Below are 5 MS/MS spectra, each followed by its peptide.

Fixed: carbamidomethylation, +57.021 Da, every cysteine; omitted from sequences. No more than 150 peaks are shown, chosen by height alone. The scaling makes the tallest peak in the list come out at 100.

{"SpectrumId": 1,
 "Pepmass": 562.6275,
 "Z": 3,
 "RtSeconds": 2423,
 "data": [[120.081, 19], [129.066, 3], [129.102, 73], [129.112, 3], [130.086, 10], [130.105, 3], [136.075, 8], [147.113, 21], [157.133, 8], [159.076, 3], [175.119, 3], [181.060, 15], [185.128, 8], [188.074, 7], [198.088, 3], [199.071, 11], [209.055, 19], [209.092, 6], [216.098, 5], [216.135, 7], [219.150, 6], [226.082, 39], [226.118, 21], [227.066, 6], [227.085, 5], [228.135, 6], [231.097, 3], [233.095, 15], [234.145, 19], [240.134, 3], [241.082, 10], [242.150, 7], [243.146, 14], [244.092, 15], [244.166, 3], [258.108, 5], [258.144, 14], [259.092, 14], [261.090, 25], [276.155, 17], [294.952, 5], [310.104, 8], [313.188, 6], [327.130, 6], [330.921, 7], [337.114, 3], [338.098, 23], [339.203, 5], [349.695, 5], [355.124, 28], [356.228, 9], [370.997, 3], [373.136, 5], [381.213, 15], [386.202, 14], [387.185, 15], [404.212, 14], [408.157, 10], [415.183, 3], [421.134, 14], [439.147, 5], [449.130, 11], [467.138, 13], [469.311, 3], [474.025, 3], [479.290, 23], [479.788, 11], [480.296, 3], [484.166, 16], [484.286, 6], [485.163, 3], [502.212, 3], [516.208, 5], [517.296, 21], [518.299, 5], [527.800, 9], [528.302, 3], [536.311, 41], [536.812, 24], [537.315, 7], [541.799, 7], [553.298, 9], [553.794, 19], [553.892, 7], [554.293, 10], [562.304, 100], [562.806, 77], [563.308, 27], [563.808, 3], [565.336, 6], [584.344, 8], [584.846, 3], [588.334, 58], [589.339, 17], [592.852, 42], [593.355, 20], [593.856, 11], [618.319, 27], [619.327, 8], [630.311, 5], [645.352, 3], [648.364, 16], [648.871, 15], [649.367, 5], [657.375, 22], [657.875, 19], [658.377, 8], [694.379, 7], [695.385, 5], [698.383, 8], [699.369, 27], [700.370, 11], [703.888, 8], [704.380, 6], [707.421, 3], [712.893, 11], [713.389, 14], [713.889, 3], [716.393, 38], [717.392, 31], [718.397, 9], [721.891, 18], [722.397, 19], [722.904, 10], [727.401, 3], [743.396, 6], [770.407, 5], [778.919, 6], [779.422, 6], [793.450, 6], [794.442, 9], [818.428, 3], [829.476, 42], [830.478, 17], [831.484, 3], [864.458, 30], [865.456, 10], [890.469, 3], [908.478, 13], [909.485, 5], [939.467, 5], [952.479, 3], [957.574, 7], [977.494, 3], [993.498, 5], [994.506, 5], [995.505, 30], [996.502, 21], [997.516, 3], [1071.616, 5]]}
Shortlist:
* ENEELNKLQALQEK - 99%
Annotation: 129.102 y1-18, 130.086 y1-17, 130.105 y1-18 isotope, 147.113 y1, 157.133 internal AL-28, 185.128 internal AL, 216.098 a2, 226.082 b2-18, 227.066 b2-17, 227.085 b2-18 isotope, 228.135 internal LN, 231.097 internal EE-28, 241.082 internal EE-18, 242.150 internal LQ, 243.146 internal NK, 244.092 b2, 258.108 internal QE, 258.144 y2-18, 259.092 internal EE, 276.155 y2, 313.188 internal LQA, 349.695 y6-18^2, 355.124 b3-18, 356.228 internal LNK, 373.136 b3, 386.202 y3-18, 387.185 y3-17, 404.212 y3, 469.311 internal LNKL, 479.290 y8^2, 479.788 y8^2 isotope, 484.166 b4-18, 484.286 internal NKLQ, 517.296 y4, 518.299 y4 isotope, 527.800 y9-17^2, 528.302 y9-17^2 isotope, 536.311 y9^2, 536.812 y9^2 isotope, 537.315 y9^2 2nd isotope, 584.344 y10-17^2, 584.846 y10-17^2 isotope, 588.334 y5, 589.339 y5 isotope, 592.852 y10^2, 593.355 y10^2 isotope, 593.856 y10^2 2nd isotope, 648.364 y11-18^2, 648.871 y11-18^2 isotope, 649.367 y11-18^2 2nd isotope, 657.375 y11^2, 657.875 y11^2 isotope, 658.377 y11^2 2nd isotope, 698.383 y6-18, 699.369 y6-17, 700.370 y6-17 isotope, 712.893 y12-18^2, 713.389 y12-17^2, 713.889 y12-17^2 isotope, 716.393 y6, 717.392 y6 isotope, 718.397 y6 2nd isotope, 721.891 y12^2, 722.397 y12^2 isotope, 722.904 y12^2 2nd isotope, 770.407 y13-17^2, 778.919 y13^2, 779.422 y13^2 isotope, 829.476 y7, 830.478 y7 isotope, 831.484 y7 2nd isotope, 952.479 b8-18, 957.574 y8, 1071.616 y9

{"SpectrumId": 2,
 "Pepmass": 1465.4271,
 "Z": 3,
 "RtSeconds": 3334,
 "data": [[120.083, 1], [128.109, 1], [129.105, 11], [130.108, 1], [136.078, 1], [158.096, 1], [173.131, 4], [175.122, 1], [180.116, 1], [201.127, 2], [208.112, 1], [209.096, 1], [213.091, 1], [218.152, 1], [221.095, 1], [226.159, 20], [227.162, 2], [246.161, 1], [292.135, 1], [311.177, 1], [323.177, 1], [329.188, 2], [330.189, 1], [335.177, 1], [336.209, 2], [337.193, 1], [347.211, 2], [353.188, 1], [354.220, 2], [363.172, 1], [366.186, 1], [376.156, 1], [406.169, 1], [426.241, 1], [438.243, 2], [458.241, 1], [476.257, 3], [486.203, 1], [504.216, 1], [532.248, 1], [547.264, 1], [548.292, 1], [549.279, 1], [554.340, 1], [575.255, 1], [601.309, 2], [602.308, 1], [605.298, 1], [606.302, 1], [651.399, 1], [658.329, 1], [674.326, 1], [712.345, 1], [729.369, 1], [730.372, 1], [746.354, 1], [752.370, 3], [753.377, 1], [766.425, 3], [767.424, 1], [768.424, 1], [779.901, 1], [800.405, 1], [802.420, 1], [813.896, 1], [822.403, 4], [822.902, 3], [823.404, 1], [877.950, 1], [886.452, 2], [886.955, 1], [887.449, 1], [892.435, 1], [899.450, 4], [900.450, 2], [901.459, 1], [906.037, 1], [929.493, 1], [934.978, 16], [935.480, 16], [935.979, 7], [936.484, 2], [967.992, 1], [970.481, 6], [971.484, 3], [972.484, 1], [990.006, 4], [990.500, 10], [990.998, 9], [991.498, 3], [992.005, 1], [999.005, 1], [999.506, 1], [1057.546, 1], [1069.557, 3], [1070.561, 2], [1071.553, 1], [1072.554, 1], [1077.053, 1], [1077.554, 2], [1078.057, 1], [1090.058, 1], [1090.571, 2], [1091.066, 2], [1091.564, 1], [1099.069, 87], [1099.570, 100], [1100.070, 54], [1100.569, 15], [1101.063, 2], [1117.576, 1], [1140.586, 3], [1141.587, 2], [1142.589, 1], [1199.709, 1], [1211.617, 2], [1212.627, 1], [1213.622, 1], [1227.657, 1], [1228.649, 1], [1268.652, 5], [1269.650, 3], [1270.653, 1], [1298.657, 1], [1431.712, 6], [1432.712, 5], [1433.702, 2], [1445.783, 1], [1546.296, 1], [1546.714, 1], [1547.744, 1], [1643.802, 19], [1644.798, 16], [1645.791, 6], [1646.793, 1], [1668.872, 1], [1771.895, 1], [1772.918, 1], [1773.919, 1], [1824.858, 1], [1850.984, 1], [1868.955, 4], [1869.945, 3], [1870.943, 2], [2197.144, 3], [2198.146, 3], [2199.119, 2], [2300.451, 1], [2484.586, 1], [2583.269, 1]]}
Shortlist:
* [+43.0058]-EEEHPSVTLFRQYLRIRTVQPKPDYGAAVAFFEETAR - 90%
Annotation: 120.083 imm F, 136.078 imm Y, 158.096 y1-17, 173.131 internal VT-28, 175.122 y1, 201.127 internal VT, 213.091 internal PD, 221.095 internal YG, 226.159 internal PK, 227.162 internal PK isotope, 246.161 y2, 292.135 internal QY, 311.177 internal TVQ-18, 329.188 internal TVQ, 330.189 internal TVQ isotope, 347.211 y3, 354.220 internal QPK, 363.172 internal YGAA, 366.186 internal AFF, 376.156 internal PDY, 406.169 internal FEE, 426.241 internal TVQP, 438.243 internal PKPD, 458.241 y4-18, 476.257 y4, 504.216 internal PDYGA, 575.255 internal PDYGAA, 601.309 internal PKPDY, 602.308 internal PKPDY isotope, 605.298 y5, 606.302 y5 isotope, 658.329 internal PKPDYG, 752.370 y6, 753.377 y6 isotope, 813.896 y15-17^2, 822.403 y15^2, 822.902 y15^2 isotope, 823.404 y15^2 2nd isotope, 877.950 b14-18^2, 886.452 y16^2, 886.955 y16^2 isotope, 887.449 y16^2 2nd isotope, 899.450 y7, 900.450 y7 isotope, 901.459 y7 2nd isotope, 934.978 y17^2, 935.480 y17^2 isotope, 935.979 y17^2 2nd isotope, 936.484 y17^2 3rd isotope, 970.481 y8, 971.484 y8 isotope, 972.484 y8 2nd isotope, 990.006 y18-18^2, 990.500 y18-17^2, 990.998 y18-17^2 isotope, 991.498 y18-17^2 2nd isotope, 992.005 y18-17^2 3rd isotope, 999.005 y18^2, 999.506 y18^2 isotope, 1069.557 y9, 1070.561 y9 isotope, 1090.058 y20-18^2, 1099.069 y20^2, 1099.570 y20^2 isotope, 1100.070 y20^2 2nd isotope, 1100.569 y20^2 3rd isotope, 1140.586 y10, 1141.587 y10 isotope, 1142.589 y10 2nd isotope, 1211.617 y11, 1212.627 y11 isotope, 1213.622 y11 2nd isotope, 1268.652 y12, 1269.650 y12 isotope, 1270.653 y12 2nd isotope, 1431.712 y13, 1432.712 y13 isotope, 1643.802 y15, 1644.798 y15 isotope, 1645.791 y15 2nd isotope, 1646.793 y15 3rd isotope, 1771.895 y16, 1868.955 y17, 1869.945 y17 isotope, 1870.943 y17 2nd isotope, 2197.144 y20, 2198.146 y20 isotope

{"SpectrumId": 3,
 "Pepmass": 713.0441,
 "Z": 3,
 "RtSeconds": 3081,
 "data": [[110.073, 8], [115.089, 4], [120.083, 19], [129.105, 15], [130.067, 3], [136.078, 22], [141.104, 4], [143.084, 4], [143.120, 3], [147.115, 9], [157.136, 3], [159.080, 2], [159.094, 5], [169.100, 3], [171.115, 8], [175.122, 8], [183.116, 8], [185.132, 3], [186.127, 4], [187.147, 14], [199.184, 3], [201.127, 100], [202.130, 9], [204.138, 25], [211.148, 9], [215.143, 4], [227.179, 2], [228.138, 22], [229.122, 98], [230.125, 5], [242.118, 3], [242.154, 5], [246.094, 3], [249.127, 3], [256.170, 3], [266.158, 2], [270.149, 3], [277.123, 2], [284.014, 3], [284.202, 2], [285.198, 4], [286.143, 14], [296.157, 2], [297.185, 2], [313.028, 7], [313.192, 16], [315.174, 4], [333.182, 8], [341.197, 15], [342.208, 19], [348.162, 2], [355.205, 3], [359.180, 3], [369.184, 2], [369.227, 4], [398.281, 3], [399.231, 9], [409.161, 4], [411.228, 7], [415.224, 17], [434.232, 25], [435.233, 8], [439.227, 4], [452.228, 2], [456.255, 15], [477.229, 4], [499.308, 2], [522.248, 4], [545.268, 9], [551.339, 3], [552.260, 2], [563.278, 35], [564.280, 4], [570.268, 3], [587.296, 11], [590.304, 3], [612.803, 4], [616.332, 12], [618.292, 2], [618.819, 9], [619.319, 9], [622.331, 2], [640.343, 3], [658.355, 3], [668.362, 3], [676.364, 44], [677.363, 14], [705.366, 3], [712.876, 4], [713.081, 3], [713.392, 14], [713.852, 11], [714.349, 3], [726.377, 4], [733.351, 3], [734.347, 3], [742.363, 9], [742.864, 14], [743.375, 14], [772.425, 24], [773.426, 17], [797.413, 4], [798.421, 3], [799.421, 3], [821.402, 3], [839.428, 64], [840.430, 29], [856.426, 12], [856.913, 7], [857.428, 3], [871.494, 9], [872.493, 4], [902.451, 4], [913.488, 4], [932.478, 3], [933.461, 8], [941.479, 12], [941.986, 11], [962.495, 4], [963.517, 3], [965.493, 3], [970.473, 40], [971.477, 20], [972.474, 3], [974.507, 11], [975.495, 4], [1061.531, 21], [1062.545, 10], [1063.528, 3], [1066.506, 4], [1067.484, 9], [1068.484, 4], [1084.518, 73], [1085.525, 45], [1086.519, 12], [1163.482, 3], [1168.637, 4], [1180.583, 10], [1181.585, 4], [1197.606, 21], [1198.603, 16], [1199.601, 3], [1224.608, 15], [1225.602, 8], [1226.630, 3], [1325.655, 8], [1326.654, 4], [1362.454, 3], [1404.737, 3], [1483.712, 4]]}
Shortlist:
* VWQLGKDLLNMYIETEGK - 98%
Annotation: 129.105 y1-18, 136.078 imm Y, 147.115 y1, 159.094 imm W, 186.127 y2-18, 204.138 y2, 315.174 y3-18, 333.182 y3, 342.208 internal DLL, 359.180 internal LNM, 409.161 internal NMY, 434.232 y4, 435.233 y4 isotope, 456.255 internal DLLN, 477.229 y8-17^2, 522.248 internal LNMY, 545.268 y5-18, 563.278 y5, 564.280 y5 isotope, 590.304 y10-18^2, 658.355 y6-18, 676.364 y6, 677.363 y6 isotope, 797.413 y14-17^2, 839.428 y7, 840.430 y7 isotope, 970.473 y8, 971.477 y8 isotope, 972.474 y8 2nd isotope, 1066.506 y9-18, 1067.484 y9-17, 1068.484 y9-17 isotope, 1084.518 y9, 1085.525 y9 isotope, 1180.583 y10-17, 1181.585 y10-17 isotope, 1197.606 y10, 1198.603 y10 isotope, 1199.601 y10 2nd isotope

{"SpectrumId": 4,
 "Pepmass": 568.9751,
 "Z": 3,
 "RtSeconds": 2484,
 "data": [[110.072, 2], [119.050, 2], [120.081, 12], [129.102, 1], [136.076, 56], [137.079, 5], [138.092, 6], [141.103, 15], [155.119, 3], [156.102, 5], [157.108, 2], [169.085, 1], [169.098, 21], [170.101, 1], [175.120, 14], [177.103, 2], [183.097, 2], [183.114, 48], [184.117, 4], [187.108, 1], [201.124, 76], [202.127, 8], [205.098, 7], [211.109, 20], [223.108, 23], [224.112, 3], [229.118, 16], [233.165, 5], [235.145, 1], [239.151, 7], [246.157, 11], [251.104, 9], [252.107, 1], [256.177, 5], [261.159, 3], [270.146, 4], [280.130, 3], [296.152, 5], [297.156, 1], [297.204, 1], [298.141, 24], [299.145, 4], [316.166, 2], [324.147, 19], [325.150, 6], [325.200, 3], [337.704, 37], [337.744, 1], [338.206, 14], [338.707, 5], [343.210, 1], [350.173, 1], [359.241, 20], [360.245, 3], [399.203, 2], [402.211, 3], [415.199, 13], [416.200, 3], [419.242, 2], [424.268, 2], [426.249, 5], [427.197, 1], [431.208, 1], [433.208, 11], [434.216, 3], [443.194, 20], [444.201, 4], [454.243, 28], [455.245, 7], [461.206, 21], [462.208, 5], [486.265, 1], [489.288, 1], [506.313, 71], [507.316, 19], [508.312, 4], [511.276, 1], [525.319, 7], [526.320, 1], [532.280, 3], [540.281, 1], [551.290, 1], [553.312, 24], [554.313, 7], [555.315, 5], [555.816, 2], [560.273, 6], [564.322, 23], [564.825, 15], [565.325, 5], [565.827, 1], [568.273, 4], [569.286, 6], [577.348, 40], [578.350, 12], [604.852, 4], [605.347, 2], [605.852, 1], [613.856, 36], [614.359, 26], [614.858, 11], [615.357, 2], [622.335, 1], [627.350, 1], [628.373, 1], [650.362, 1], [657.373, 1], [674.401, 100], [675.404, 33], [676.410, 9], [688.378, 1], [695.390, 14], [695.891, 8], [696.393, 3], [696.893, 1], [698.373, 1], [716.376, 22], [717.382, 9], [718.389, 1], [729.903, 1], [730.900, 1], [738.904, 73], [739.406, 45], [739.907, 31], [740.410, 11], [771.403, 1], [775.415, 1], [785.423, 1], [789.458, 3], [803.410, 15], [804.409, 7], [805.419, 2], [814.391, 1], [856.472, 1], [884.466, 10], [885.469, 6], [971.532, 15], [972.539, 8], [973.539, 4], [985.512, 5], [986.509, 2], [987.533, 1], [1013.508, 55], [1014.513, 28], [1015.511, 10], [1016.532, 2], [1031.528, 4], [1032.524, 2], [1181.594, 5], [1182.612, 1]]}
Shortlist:
* Q[+0.9840]VSYVRPAEPAFLAR - 99%
Annotation: 120.081 imm F, 136.076 imm Y, 137.079 imm Y isotope, 141.103 internal PA-28, 157.108 y1-18, 169.098 internal PA, 170.101 internal PA isotope, 175.120 y1, 187.108 internal VS, 201.124 a2, 202.127 a2 isotope, 211.109 b2-18, 223.108 internal SY-28, 224.112 internal SY-28 isotope, 229.118 b2, 233.165 internal FL-28, 246.157 y2, 251.104 internal SY, 252.107 internal SY isotope, 256.177 internal VR, 261.159 internal FL, 298.141 b3-18, 299.145 b3-18 isotope, 316.166 internal PAF, 325.200 internal RPA, 337.704 y6^2, 338.206 y6^2 isotope, 338.707 y6^2 2nd isotope, 350.173 internal VSY, 359.241 y3, 360.245 y3 isotope, 419.242 internal YVR, 424.268 internal VRPA, 454.243 internal RPAE, 455.245 internal RPAE isotope, 461.206 b4-18, 462.208 b4-18 isotope, 489.288 y4-17, 506.313 y4, 507.316 y4 isotope, 560.273 b5-18, 564.322 y10^2, 564.825 y10^2 isotope, 565.325 y10^2 2nd isotope, 565.827 y10^2 3rd isotope, 577.348 y5, 578.350 y5 isotope, 604.852 y11-18^2, 613.856 y11^2, 614.359 y11^2 isotope, 614.858 y11^2 2nd isotope, 615.357 y11^2 3rd isotope, 657.373 y6-17, 674.401 y6, 675.404 y6 isotope, 676.410 y6 2nd isotope, 695.390 y12^2, 695.891 y12^2 isotope, 696.393 y12^2 2nd isotope, 696.893 y12^2 3rd isotope, 716.376 b6-18, 717.382 b6-18 isotope, 718.389 b6-18 2nd isotope, 729.903 y13-18^2, 738.904 y13^2, 739.406 y13^2 isotope, 739.907 y13^2 2nd isotope, 740.410 y13^2 3rd isotope, 856.472 y8-18, 884.466 b8-18, 885.469 b8-18 isotope, 971.532 y9, 972.539 y9 isotope, 973.539 y9 2nd isotope, 1013.508 b9-18, 1014.513 b9-18 isotope, 1015.511 b9-18 2nd isotope, 1031.528 b9, 1032.524 b9 isotope, 1181.594 b11-18

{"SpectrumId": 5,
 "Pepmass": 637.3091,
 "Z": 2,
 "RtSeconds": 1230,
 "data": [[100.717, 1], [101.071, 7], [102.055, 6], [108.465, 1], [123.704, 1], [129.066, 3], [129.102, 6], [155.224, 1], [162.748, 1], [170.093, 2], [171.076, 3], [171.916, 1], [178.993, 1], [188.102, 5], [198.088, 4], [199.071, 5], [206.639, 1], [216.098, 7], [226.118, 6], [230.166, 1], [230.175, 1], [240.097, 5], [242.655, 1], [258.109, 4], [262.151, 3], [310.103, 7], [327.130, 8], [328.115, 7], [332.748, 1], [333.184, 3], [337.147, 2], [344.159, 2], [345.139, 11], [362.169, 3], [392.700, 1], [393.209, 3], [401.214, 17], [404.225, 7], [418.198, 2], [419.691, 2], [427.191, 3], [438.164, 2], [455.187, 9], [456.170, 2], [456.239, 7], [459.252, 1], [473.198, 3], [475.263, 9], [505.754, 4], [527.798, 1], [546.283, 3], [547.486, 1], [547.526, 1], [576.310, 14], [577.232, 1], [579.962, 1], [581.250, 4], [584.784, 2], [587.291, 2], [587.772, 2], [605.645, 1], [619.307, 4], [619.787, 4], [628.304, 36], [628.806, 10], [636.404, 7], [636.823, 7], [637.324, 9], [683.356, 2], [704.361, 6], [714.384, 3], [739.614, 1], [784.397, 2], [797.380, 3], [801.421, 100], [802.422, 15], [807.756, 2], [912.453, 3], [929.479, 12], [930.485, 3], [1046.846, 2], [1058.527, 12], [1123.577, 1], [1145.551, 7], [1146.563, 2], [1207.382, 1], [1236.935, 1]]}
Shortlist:
* QSEQPQTAAARS - 99%
Annotation: 101.071 a1, 102.055 imm E, 188.102 a2, 198.088 b2-18, 199.071 b2-17, 216.098 b2, 226.118 internal QP, 240.097 internal EQ-18, 258.109 internal EQ, 262.151 y2, 327.130 b3-18, 328.115 b3-17, 333.184 y3, 345.139 b3, 392.700 y8-17^2, 401.214 y8^2, 404.225 y4, 455.187 b4-18, 456.170 b4-17, 456.239 y9-18^2, 473.198 b4, 475.263 y5, 576.310 y6, 584.784 b11^2, 628.304 p-18^2, 628.806 p-18^2 isotope, 704.361 y7, 784.397 y8-17, 801.421 y8, 802.422 y8 isotope, 912.453 y9-17, 929.479 y9, 930.485 y9 isotope, 1058.527 y10, 1145.551 y11, 1146.563 y11 isotope

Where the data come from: Sample species: Homo sapiens. The experiment used HCD for fragmentation.